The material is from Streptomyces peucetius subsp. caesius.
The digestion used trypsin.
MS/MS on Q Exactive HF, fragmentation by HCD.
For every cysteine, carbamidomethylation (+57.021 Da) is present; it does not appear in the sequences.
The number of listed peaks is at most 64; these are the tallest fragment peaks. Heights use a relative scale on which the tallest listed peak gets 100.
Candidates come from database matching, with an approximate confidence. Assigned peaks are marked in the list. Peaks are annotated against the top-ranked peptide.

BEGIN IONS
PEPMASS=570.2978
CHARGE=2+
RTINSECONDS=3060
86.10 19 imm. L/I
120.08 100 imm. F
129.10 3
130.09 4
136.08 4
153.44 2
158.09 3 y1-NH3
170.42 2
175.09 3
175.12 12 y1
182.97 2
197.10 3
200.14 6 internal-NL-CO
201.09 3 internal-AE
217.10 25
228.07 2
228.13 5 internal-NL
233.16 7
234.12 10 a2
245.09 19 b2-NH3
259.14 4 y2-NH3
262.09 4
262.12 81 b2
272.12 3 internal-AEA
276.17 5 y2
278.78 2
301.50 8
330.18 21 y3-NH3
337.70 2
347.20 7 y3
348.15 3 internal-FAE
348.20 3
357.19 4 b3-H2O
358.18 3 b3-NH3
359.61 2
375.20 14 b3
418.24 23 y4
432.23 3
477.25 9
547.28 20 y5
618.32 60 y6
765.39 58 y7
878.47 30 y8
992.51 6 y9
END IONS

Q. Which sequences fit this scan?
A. {"FNLFAEAATR": 0.99}

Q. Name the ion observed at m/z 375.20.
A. The peak at m/z 375.20 belongs to b3, i.e. the first 3 residues (FNL), charge 1+.